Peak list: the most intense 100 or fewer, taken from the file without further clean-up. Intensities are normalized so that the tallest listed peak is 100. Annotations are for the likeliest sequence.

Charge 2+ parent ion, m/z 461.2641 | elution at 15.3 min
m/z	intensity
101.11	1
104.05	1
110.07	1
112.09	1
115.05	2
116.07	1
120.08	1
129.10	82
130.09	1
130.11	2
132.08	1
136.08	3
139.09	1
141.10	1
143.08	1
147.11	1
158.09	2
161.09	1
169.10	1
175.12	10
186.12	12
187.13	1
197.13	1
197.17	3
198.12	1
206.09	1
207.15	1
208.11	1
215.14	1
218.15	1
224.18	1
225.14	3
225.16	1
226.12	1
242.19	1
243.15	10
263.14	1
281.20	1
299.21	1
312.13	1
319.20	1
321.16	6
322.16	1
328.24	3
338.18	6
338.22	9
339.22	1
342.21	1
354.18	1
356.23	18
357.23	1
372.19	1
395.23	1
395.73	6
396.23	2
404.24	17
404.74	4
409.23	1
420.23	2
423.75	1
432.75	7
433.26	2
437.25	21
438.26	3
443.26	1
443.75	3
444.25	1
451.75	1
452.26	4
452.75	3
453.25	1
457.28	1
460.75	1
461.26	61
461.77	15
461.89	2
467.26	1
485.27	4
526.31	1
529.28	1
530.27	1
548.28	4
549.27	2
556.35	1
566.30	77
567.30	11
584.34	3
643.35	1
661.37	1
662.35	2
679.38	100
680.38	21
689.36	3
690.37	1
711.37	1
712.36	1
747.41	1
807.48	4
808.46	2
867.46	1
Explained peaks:
mz,ion
101.11,immonium K
112.09,immonium R-NH3
115.05,b(2)
136.08,immonium Y
158.09,y(1)-NH3
175.12,y(1)
186.12,int(GK)
187.13,int(GK) iso1
225.14,b(3)-H2O
226.12,b(3)-NH3
242.19,int(KL)
243.15,b(3)
263.14,int(VY)
299.21,int(GKL)
321.16,y(2)-NH3
322.16,y(2)-NH3 iso1
328.24,a(4)
338.18,y(2)
338.22,b(4)-H2O
339.22,b(4)-H2O iso1
342.21,int(LEV)
356.23,b(4)
357.23,b(4) iso1
395.23,y(6)-H2O 2+
395.73,y(6)-NH3 2+
396.23,y(6)-NH3 2+ iso1
404.24,y(6) 2+
404.74,y(6) 2+ iso1
420.23,y(3)-NH3
423.75,y(7)-H2O 2+
432.75,y(7) 2+
433.26,y(7) 2+ iso1
437.25,y(3)
438.26,y(3) iso1
452.26,prec-H2O 2+
452.75,prec-NH3 2+
457.28,a(5)
461.26,prec 2+
461.77,prec 2+ iso1
467.26,b(5)-H2O
485.27,b(5)
548.28,y(4)-H2O
549.27,y(4)-NH3
556.35,a(6)
566.30,y(4)
567.30,y(4) iso1
584.34,b(6)
661.37,y(5)-H2O
662.35,y(5)-NH3
679.38,y(5)
680.38,y(5) iso1
747.41,b(7)
807.48,y(6)
Proposed sequence: GGKLEVYR - 99%
Modifications: none; Intensity explained: 79%; Backbone bonds with an ion: 7 of 7; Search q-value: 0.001; Organism: Nitratidesulfovibrio vulgaris; Observed mass: 920.514 Da; Peptide ends: one end was not made by the enzyme; Order not fixed by the main ion series: none

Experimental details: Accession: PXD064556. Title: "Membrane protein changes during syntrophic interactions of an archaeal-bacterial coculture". Species in the dataset: Nitratidesulfovibrio vulgaris str. Hildenborough and Methanococcus maripaludis S2. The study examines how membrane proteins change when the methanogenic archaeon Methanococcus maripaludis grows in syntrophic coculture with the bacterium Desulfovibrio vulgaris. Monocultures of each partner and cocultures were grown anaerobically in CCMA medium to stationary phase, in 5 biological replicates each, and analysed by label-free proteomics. Sample conditions: material: whole cells; medium: CCMA medium, anaerobic, 37 °C; time: stationary phase. Digestion enzyme: trypsin. Fragmentation: HCD; instrument: Orbitrap Exploris 480.